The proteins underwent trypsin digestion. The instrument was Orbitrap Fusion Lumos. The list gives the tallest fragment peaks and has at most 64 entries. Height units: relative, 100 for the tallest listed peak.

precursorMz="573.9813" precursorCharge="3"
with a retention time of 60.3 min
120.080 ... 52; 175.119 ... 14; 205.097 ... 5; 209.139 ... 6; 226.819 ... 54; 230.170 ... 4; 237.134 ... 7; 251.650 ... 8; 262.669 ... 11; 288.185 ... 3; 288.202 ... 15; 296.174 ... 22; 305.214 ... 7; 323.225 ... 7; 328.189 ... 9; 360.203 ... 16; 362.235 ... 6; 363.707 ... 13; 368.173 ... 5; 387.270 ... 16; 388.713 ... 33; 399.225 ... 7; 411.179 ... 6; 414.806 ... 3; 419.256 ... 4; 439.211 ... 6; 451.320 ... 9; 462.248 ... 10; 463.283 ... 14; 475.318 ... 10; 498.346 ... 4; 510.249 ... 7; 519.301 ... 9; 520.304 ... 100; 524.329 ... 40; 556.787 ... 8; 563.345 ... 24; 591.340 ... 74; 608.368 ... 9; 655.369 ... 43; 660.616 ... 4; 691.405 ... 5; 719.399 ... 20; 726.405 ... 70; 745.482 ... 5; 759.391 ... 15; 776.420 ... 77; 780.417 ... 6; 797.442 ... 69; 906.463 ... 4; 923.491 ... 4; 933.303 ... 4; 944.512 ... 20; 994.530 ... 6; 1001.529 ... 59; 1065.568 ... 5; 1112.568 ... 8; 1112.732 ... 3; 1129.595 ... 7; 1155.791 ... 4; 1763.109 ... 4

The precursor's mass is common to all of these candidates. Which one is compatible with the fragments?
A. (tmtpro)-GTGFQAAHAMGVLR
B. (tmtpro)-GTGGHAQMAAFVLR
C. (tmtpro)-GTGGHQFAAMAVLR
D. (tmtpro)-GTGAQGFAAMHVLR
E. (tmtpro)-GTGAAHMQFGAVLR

D, sequence (tmtpro)-GTGAQGFAAMHVLR.

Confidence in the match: 0.99
Peak labels:
| m/z | ion |
|---|---|
| 120.08 | F immonium |
| 175.12 | y1 |
| 205.10 | internal-GF |
| 209.14 | internal-HV-CO |
| 237.13 | internal-HV |
| 262.67 | y4(2+) |
| 288.20 | y2 |
| 305.21 | intact tag |
| 328.19 | y5(2+) |
| 362.24 | b1 |
| 363.71 | y6(2+) |
| 368.17 | internal-MHV |
| 387.27 | y3 |
| 399.23 | y7(2+) |
| 411.18 | internal-AAMH |
| 439.21 | internal-AMHV |
| 463.28 | b2 |
| 520.30 | b3 |
| 524.33 | y4 |
| 556.79 | y10-NH3(2+) |
| 563.35 | a4 |
| 591.34 | b4 |
| 655.37 | y5 |
| 691.41 | a5 |
| 719.40 | b5 |
| 726.41 | y6 |
| 759.39 | b6-NH3 |
| 776.42 | b6 |
| 780.42 | y7-NH3 |
| 797.44 | y7 |
| 906.46 | b7-NH3 |
| 923.49 | b7 |
| 944.51 | y8 |
| 994.53 | b8 |
| 1001.53 | y9 |
| 1065.57 | b9 |
| 1112.57 | y10-NH3 |
| 1129.60 | y10 |